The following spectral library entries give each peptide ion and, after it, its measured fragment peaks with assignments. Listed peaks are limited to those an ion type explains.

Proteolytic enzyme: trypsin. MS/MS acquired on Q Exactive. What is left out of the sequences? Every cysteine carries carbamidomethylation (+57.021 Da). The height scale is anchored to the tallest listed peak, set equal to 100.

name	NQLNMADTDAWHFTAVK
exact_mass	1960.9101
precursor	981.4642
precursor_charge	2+
m/e	I(rel) [%]	annotation
243.110	100	b2
226.083	46	b2-NH3
356.194	27	b3
110.072	22	imm(H)
702.391	21	y6
339.167	18	b3-NH3
285.135	15	int HF
147.113	14	y1
565.330	14	y5
418.267	13	y4
246.091	8	int NM
1492.681	7	y13
1361.647	6	y12
130.087	6	y1-NH3
228.135	6	int LN
470.237	6	b4
959.505	6	y8
215.116	6	a2
324.148	5	int WH
246.181	5	y2
1606.723	5	y14
129.103	5	y1-H2O
1175.571	5	y10
120.081	4	imm(F)
888.475	4	y7
601.283	4	b5
338.184	3	b3-H2O
159.092	3	imm(W)
317.218	3	y3
453.212	3	b4-NH3
101.071	3	imm(Q)
173.093	3	int TA
257.139	3	int HF-CO
//
Confidence: 99%

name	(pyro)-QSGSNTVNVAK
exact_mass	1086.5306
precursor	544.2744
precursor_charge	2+
m/e	I(rel) [%]	annotation
129.103	100	y1-H2O
147.113	93	y1
218.150	60	y2
130.087	56	y1-NH3
181.061	36	b2-H2O
431.261	36	y4
530.327	29	y5
199.072	19	b2
631.377	16	y6
414.237	13	y4-NH3
171.076	13	a2
101.072	12	imm(Q)
540.205	12	b6-H2O
317.219	12	y3
728.391	11	y7-NH3
201.124	8	y2-NH3
325.117	7	b4-H2O
//
Confidence: 99%

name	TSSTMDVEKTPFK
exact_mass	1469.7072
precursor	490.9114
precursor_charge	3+
m/e	I(rel) [%]	annotation
120.082	100	imm(F)
161.092	37	a2
129.103	27	y1-H2O
391.236	26	y3
189.088	16	b2
147.113	15	y1
205.101	13	int TM-CO
130.087	13	y1-NH3
749.422	9	y6
963.524	9	y8
171.077	9	b2-H2O
294.184	8	y2
187.108	7	int DV-CO
245.129	7	int PF
247.075	7	int MD
240.136	7	int EK-H2O
217.133	6	int PF-CO
848.488	6	y7
258.110	6	b3-H2O
102.056	6	imm(E)
201.125	5	int VE-CO
215.103	5	int DV
326.135	5	int DVE-H2O
344.146	5	int DVE
474.272	5	y4-H2O
620.377	4	y5
258.145	4	int EK
348.124	4	int TMD
233.095	3	int TM
229.119	3	int VE
1094.565	3	y9
//
Confidence: 99%

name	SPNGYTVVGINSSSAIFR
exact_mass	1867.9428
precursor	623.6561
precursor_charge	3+
m/e	I(rel) [%]	annotation
881.455	100	y8
767.402	90	y7
120.081	89	imm(F)
680.377	86	y6
593.338	72	y5
175.119	67	y1
136.076	63	imm(Y)
143.118	62	int GI-CO
864.425	40	y8-NH3
882.441	39	y17-H2O++
719.338	35	b7
322.188	33	y2
701.326	27	b7-H2O
863.434	26	y8-H2O
1034.533	22	y10-NH3
171.112	21	int GI
185.129	20	int AI
506.310	19	y4
305.161	18	y2-NH3
269.125	17	int PNG
857.408	16	b9-H2O
356.151	16	b4
435.276	16	y3
602.256	15	b6-H2O
157.134	15	int AI-CO
157.097	14	a2
//
Confidence: 99%

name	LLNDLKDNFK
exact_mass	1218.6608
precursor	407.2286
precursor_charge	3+
m/e	I(rel) [%]	annotation
120.081	100	imm(F)
129.103	91	y1-H2O
199.180	45	a2
147.113	41	y1
651.349	40	y5
230.078	38	int ND
523.251	30	y4
130.087	28	y1-NH3
343.162	26	int LND
993.493	22	y8
764.426	21	y6
294.181	21	y2
488.738	9	y8-NH3++
879.454	9	y7
228.134	8	int LN
505.235	7	y4-H2O
382.721	7	y6++
440.233	6	y7++
200.140	6	int LN-CO
202.082	5	int ND-CO
227.175	5	b2
244.130	5	int KD
506.230	4	y4-NH3
326.174	4	y5++
//
Confidence: 99%

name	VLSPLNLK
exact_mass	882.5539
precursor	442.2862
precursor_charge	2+
m/e	I(rel) [%]	annotation
185.166	100	a2
584.379	48	y5
671.410	46	y6
129.103	44	y1-H2O
374.241	35	y3
325.188	31	int PLN
213.161	29	b2
147.113	26	y1
412.220	22	int SPLN
280.167	17	int LSP-H2O
487.325	14	y4
357.215	14	y3-NH3
379.236	12	b4-H2O
130.087	11	y1-NH3
260.198	11	y2
298.177	11	int LSP
397.244	8	b4
300.193	7	b3
567.349	7	y5-NH3
438.272	6	int PLNL
653.402	6	y6-H2O
784.498	5	y7
//
Confidence: 99%